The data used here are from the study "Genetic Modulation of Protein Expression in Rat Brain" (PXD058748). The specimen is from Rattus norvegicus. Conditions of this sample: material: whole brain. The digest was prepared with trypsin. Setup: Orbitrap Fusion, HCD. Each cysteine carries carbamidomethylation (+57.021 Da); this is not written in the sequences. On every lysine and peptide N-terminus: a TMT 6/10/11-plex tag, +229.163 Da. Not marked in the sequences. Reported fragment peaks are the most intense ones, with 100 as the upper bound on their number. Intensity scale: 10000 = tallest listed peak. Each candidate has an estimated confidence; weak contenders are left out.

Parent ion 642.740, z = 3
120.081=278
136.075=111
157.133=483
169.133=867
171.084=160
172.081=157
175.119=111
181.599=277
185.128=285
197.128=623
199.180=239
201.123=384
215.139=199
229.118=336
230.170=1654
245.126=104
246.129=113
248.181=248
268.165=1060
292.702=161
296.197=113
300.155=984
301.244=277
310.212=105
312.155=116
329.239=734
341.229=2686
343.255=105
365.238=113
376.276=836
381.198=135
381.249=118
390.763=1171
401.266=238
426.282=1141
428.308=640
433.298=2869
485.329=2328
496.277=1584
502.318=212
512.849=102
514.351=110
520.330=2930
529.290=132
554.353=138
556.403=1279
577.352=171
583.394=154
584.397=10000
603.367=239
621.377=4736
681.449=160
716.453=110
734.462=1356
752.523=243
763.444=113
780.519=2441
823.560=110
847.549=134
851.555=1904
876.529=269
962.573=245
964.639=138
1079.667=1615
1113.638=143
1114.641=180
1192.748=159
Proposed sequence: VVGVPVALDLITSGK, probability 99%
Formula: C83[13C]8H158N18[15N]2O24
Calculated mass: 1925.1967 Da
Bond coverage: 14 of 14
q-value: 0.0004
Protein: Peroxisomal bifunctional enzyme (Ehhadh, P07896)
Organism: Rattus norvegicus
Observed mass: 1925.198 Da
Order not fixed by the main ion series: none
Matched peaks: y1 +K = 376.276 | y2 +G = 433.298 | y3 +S = 520.330 | y4 +T = 621.377 | y5 +I = 734.462 | y6 +L = 847.549 | y7 +D = 962.573 | b1 +V = 329.239 | b2 +V = 428.308 | b3 +G = 485.329 | b4 +V = 584.397 | b5 +P = 681.449 | b6 +V = 780.519 | b7 +A = 851.555 | b8 +L = 964.639 | b9 +D = 1079.667 | b10 +L = 1192.748 | y3-H2O = 502.318 | y4-H2O = 603.367 | y5-H2O = 716.453 | a1 = 301.244 | a4 = 556.403 | a6 = 752.523 | a7 = 823.560 | int(AL-CO) = 157.133 | int(VP-CO) = 169.133 | int(AL) = 185.128 | int(VP) = 197.128 | int(LD-CO) = 201.123 | int(IT) = 215.139 | int(LD) = 229.118 | int(PVA) = 268.165 | int(VPV) = 296.197 | int(ALD) = 300.155 | int(PVAL) = 381.249 | int(PVALD) = 496.277 | intact tag = 230.170